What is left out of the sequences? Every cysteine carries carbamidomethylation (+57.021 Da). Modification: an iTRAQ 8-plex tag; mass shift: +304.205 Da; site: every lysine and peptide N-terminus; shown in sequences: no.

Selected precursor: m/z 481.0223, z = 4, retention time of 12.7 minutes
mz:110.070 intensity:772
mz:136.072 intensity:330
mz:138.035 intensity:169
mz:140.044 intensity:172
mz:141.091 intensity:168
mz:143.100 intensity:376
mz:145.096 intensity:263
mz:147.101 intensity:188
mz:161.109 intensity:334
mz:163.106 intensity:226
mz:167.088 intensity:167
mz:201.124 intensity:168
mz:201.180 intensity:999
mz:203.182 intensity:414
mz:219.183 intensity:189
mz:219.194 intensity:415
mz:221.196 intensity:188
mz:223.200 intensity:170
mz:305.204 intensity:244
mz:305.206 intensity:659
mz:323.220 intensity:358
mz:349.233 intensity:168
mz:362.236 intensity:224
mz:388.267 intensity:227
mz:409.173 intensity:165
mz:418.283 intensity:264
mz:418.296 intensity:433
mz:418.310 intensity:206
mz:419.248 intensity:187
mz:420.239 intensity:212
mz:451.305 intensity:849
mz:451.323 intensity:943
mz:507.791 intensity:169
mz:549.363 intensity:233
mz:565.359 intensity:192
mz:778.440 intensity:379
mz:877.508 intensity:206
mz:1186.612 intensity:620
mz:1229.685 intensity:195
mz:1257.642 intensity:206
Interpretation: LMTQVHGDAVNK - firm
Modifications: only the fixed ones
Chemical formula: C69[13C]14H141N23[15N]2O24S
Mass error: -5.8 ppm
Intensity explained: 30%
Measured neutral mass: 1920.060 Da
Residues whose order the peaks leave open: M2-Q4, G7-D8
Peak identities: y1 = 451.32; y2 = 565.36; b1 = 418.30; b4 = 778.44; b5 = 877.51; b6++ = 507.79; b8 = 1186.61; b9 = 1257.64; immonium H = 110.07

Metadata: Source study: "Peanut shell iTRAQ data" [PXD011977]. Derived from Arachis hypogaea. Recorded for this sample: run type: fraction series; material: shell; extract: high-pH reversed-phase peptide fraction; itraq channels: mixed treatment conditions. Digestion of the proteins employed trypsin. These spectra were measured on TripleTOF 5600.